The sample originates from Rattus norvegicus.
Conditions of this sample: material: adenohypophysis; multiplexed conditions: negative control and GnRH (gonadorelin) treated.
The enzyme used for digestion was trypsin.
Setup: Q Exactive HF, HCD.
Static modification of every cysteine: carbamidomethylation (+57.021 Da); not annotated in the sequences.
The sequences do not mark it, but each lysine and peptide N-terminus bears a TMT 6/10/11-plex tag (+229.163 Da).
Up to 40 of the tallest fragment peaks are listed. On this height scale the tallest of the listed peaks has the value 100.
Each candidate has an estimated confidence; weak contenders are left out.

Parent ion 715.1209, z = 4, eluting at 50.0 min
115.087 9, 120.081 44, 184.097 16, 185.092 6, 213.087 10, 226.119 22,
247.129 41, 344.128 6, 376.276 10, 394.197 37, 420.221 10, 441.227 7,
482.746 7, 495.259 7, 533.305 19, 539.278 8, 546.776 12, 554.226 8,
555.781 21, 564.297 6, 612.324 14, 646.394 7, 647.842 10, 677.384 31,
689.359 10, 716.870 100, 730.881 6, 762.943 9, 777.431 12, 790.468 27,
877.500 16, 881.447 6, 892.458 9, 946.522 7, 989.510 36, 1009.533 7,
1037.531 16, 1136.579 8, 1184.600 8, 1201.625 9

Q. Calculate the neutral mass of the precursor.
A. Subtract 1.00728 from the m/z and multiply the result by 4: 2856.454 Da.

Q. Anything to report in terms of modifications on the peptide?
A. Yes; deamidation on N3.

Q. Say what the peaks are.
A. y4 420.22, y5 533.31, y6 646.39, y7 777.43, y8 892.46, y9 989.51, y9++ 495.26, y10 1136.58, b3 539.28, b6 881.45, b6++ 441.23, b8++ 555.78, b9++ 612.32, b10++ 647.84, b7-H2O++ 482.75, b8-H2O++ 546.78, b11-H2O++ 689.36, PDM internal 344.13, imm F 120.08

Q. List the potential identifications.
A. GHN[Deamidated]GWVTQIATTPQFPDMILSASR, 0.95

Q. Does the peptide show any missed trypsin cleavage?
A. No missed sites.

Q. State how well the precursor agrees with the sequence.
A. Theoretical m/z = 715.1181, thus error = +4.0 ppm.

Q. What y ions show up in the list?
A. y4, y5, y6, y7, y8, y9 and y10.